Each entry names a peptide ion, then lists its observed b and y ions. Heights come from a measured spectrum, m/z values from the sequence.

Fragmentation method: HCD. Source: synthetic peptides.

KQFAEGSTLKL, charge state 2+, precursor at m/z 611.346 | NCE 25
132.10	35	y1
257.16	70	b2
260.20	372	y2
404.23	70	b3
475.27	35	b4
545.80	139	b10++
547.30	105	y10++
604.31	81	b5
618.38	105	y6
747.42	70	y7
818.46	116	y8
849.41	174	b8
962.49	999	b9
965.53	488	y9
1093.59	418	y10

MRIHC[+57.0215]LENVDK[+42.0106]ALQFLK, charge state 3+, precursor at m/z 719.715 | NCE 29
147.11	130	y1
260.20	110	y2
349.66	390	b5++
406.21	210	b6++
407.27	140	y3
445.28	60	y7++
470.73	549	b7++
502.79	40	y8++
527.75	939	b8++
535.32	170	y4
538.29	300	b4
577.28	330	b9++
634.80	300	b10++
648.41	260	y5
698.32	120	b5
719.45	999	y6
719.85	450	b11++
755.37	430	b12++
811.41	60	b6
811.91	140	b13++
875.94	190	b14++
889.55	270	y7
940.45	190	b7
949.47	120	b15++
1004.58	719	y8
1054.49	160	b8
1103.65	180	y9
1217.69	250	y10
1268.59	130	b10
1346.73	110	y11

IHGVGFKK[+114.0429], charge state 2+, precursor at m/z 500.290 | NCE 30
251.15	519	b2
261.16	160	y1
308.17	100	b3
389.25	120	y2
407.24	40	b4
443.75	999	y7++
536.32	50	y3
593.34	170	y4
611.33	30	b6
692.41	100	y5
739.42	40	b7
749.43	859	y6
886.49	30	y7

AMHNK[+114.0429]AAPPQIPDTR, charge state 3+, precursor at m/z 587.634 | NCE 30
175.12	140	y1
244.63	70	y4++
276.17	849	y2
340.14	110	b3
384.18	70	b6++
391.19	120	y3
413.72	240	y7++
419.70	170	b7++
462.25	999	y8++
468.23	300	b8++
488.25	699	y4
516.76	90	b9++
580.79	290	b10++
601.33	260	y5
637.33	170	b11++
696.32	90	b5
729.39	240	y6
767.36	190	b6
826.44	839	y7
838.40	659	b7
923.49	370	y8
935.45	50	b8
1160.56	60	b10

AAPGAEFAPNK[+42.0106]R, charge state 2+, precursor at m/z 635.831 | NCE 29
143.08	20	b2
175.12	30	y1
240.13	50	b3
297.16	30	b4
368.19	20	b5
556.32	310	y4
564.79	999	y10++
600.31	40	y11++
627.36	210	y5
715.34	20	b8
774.43	220	y6
903.47	130	y7
974.51	80	y8
1031.53	130	y9
1128.58	50	y10

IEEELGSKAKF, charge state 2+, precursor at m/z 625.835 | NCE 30
166.09	160	y1
243.13	999	b2
294.18	160	y2
365.22	100	y3
372.18	360	b3
375.73	20	y7++
440.25	40	y8++
493.31	80	y4
501.22	320	b4
504.77	240	y9++
543.30	180	b10++
569.29	240	y10++
580.35	110	y5
614.30	70	b5
637.37	689	y6
750.45	400	y7
758.36	20	b7
879.49	270	y8
886.45	30	b8
957.49	120	b9
1008.54	579	y9
1085.58	30	b10
1137.58	140	y10

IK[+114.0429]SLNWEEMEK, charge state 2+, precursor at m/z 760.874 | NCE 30
147.11	100	y1
276.16	70	y2
356.23	150	b2
407.20	110	y3
443.26	120	b3
493.26	20	b7++
536.24	140	y4
556.35	30	b4
665.28	110	y5
670.39	20	b5
704.33	310	y10++
851.36	140	y6
856.47	20	b6
965.40	230	y7
985.51	20	b7
1078.49	170	y8
1114.55	40	b8
1165.52	999	y9
1245.59	20	b9
1407.66	50	y10

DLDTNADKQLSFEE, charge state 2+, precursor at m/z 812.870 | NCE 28
148.06	535	y1
229.12	999	b2
344.15	785	b3
424.17	749	y3
445.19	535	b4
501.23	143	b9++
511.20	357	y4
557.77	107	b10++
559.24	178	b5
601.29	321	b11++
624.29	143	y5
630.27	535	b6
674.82	71	b12++
739.34	71	b13++
745.30	214	b7
752.35	71	y6
873.39	107	b8
880.44	178	y7
995.47	392	y8
1001.45	535	b9
1066.51	321	y9
1114.54	856	b10
1180.55	357	y10
1201.57	606	b11
1281.60	214	y11
1348.64	285	b12
1396.62	214	y12
1477.68	36	b13

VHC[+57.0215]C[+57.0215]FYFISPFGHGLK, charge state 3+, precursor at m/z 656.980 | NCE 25
147.11	40	y1
237.13	140	b2
317.22	30	y3
352.64	30	b5++
378.21	539	y7++
421.73	400	y8++
434.17	220	b6++
478.27	40	y9++
507.70	290	b7++
511.30	100	y5
551.81	70	y10++
557.20	30	b4
564.24	100	b8++
607.76	180	b9++
658.37	120	y6
704.26	210	b5
755.42	999	y7
842.45	999	y8
866.90	250	y14++
867.33	500	b6
911.91	70	b15++
955.54	340	y9
1014.40	839	b7
1102.60	160	y10
1127.48	180	b8
1214.51	80	b9

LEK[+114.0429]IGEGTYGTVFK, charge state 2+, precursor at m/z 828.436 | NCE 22
147.11	40	y1
243.13	30	b2
294.18	100	y2
393.25	40	y3
485.27	400	b3
494.30	20	y4
551.32	60	y5
598.36	440	b4
655.38	50	b5
707.37	689	y12++
714.38	100	y6
771.89	190	y13++
784.42	130	b6
815.43	40	y7
872.45	230	y8
942.49	30	b8
1001.49	100	y9
1058.52	999	y10
1105.55	50	b9
1171.60	559	y11
1362.69	70	b12
1413.74	60	y12
1509.76	30	b13

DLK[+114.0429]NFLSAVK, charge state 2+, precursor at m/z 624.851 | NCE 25
147.11	270	y1
229.12	100	b2
246.18	110	y2
317.22	110	y3
404.25	320	y4
471.26	549	b3
510.80	999	y8++
517.33	150	y5
567.34	330	y9++
585.30	60	b4
664.40	210	y6
732.37	60	b5
778.45	829	y7
845.45	100	b6
932.48	40	b7
1003.52	90	b8
1020.58	270	y8
1102.59	170	b9

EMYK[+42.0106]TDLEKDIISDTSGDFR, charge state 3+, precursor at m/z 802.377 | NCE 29
175.12	130	y1
219.11	30	y3++
261.09	180	b2
322.19	549	y2
494.24	90	y4
581.27	160	y5
648.29	100	b10++
682.32	320	y6
797.34	300	y7
884.37	999	y8
906.44	240	y16++
991.49	140	y17++
997.46	450	y9
1073.02	150	y18++
1225.57	50	y11
1295.58	140	b10
1408.67	50	b11

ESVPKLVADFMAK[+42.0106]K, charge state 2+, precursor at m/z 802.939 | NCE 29
147.11	60	y1
217.08	50	b2
317.22	120	y2
388.26	90	y3
519.30	20	y4
596.84	30	y10++
645.37	999	y11++
654.38	70	b6
666.36	130	y5
694.90	60	y12++
738.42	20	y13++
753.45	20	b7
781.39	60	y6
852.43	200	y7
951.50	240	y8
1064.58	250	y9
1192.68	40	y10
1217.62	20	b11
1288.66	20	b12
1289.73	300	y11